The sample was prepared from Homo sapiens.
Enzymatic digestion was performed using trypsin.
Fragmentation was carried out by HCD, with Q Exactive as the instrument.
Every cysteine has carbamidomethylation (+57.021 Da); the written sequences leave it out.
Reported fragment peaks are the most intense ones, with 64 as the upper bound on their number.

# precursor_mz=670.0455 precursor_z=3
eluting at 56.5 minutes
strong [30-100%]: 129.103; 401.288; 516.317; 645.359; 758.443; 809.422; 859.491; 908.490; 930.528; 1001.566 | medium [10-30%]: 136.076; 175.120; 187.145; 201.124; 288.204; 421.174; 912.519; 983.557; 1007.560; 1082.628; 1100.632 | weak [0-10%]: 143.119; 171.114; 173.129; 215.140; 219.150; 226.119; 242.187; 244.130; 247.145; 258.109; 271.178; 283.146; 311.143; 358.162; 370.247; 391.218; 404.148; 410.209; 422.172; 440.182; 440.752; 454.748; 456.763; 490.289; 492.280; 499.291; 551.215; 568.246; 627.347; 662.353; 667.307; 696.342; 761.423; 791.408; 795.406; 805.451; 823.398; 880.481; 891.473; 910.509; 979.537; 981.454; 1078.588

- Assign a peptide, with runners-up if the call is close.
  LKQEYFVVAATLQ(deam)DIIR
P(correct): 0.99

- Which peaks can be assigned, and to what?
  y1+ 175.120, y2+ 288.204, y3+ 401.288, y4+ 516.317, y5+ 645.359, y6+ 758.443, y7+ 859.491, y8+ 930.528, y9+ 1001.566, y10+ 1100.632, b2+ 242.187, b3+ 370.247, b4+ 499.291, b5+ 662.353, b6+ 809.422, b7+ 908.490, b7++ 454.748, b8+ 1007.560, b9+ 1078.588, y2-NH3+ 271.178, y5-H2O+ 627.347, y8-H2O+ 912.519, y8-H2O++ 456.763, y9-H2O+ 983.557, y9-H2O++ 492.280, y10-H2O+ 1082.628, b6-H2O+ 791.408, internal VA-CO 143.119, internal VA 171.114, internal TL-CO 187.145, internal TL 215.140, internal FV-CO 219.150, internal AAT-H2O 226.119, internal AAT 244.130, internal FV 247.145, internal QE 258.109, internal YF-CO 283.146, internal YF 311.143, internal LQ(deam)D 358.162, internal YFV 410.209, internal QEY 421.174, internal EYF-H2O 422.172, internal EYF 440.182, internal QEYF 568.246, Imm-Y 136.076

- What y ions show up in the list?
  y1, y2, y3, y4, y5, y6, y7, y8, y9 and y10.

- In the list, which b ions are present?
  b2, b3, b4, b5, b6, b7, b8 and b9.